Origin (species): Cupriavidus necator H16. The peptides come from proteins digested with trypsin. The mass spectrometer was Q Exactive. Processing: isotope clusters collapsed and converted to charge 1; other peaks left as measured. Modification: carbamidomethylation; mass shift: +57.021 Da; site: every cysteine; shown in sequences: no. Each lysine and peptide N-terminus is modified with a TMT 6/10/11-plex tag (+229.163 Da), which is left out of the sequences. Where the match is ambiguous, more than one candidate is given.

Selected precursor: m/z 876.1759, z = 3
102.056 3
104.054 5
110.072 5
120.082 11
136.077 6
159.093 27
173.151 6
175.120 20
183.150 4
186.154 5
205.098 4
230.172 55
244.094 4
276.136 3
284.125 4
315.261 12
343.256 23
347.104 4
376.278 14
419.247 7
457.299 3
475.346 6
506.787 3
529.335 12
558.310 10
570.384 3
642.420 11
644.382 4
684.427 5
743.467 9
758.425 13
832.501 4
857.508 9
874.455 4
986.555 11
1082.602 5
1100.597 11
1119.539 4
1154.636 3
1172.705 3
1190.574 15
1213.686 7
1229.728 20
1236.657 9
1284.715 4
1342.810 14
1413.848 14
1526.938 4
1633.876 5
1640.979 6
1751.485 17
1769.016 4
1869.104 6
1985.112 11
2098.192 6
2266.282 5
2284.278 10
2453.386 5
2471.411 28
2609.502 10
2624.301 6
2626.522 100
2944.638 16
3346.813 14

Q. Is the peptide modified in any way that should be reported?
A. The answer is no.

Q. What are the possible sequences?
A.
* LWLTNENLALGGKPLEMIR	99%

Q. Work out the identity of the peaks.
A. 102.056 is immonium E, 104.054 is immonium M, 159.093 is immonium W, 175.120 is y1, 230.172 is intact tag, 244.094 is int. NE, 315.261 is a1, 343.256 is b1, 419.247 is y3, 529.335 is b2, 642.420 is b3, 743.467 is b4, 758.425 is y6, 857.508 is b5, 986.555 is b6, 1100.597 is b7, 1172.705 is y8, 1213.686 is b8, 1229.728 is y9, 1284.715 is b9, 1342.810 is y10, 1413.848 is y11, 1526.938 is y12, 1640.979 is y13, 1869.104 is b13, 1985.112 is y16, 2098.192 is y17, 2266.282 is y18-H2O, 2284.278 is y18, 2626.522 is prec

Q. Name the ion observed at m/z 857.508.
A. m/z 857.508 = b5; the first 5 residues (LWLTN), charge 1+.